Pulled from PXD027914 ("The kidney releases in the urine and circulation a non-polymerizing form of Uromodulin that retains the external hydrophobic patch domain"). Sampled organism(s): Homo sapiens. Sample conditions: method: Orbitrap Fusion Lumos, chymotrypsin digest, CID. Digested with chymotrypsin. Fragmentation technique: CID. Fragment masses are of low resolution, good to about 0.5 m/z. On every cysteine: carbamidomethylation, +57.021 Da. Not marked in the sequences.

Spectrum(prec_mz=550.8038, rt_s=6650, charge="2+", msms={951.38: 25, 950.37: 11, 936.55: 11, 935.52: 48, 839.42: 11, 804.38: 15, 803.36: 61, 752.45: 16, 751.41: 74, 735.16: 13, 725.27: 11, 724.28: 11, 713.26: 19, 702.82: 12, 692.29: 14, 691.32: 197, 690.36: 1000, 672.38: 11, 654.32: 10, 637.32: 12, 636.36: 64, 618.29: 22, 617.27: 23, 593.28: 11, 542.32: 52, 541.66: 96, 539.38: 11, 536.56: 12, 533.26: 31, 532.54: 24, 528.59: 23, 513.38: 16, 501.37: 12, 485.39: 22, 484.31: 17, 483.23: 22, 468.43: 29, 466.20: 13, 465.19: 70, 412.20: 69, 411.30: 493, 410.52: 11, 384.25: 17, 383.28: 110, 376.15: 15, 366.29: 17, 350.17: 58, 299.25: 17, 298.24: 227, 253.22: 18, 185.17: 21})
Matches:
#1 AILLPQDPSF (99%)
Modified residues: none | Elemental formula: C52H81N11O15 | Precursor error: +1.5 ppm | Explained intensity: 82% | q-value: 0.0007 | From protein: Galectin-3-binding protein (LGALS3BP, Q08380) | Residues whose order the peaks leave open: A1-I2, P5-Q6, P8-S9
Peak labels: 350.17 y3, 465.19 y4, 690.36 y6, 803.36 y7, 185.17 b2, 298.24 b3, 411.30 b4, 636.36 b6, 751.41 b7, 935.52 b9, 383.28 a4, 541.66 prec-H2O 2+, 412.20 b4 M+1, 466.20 y4 M+1, 637.32 b6 M+1, 691.32 y6 M+1, 752.45 b7 M+1, 804.38 y7 M+1, 936.55 b9 M+1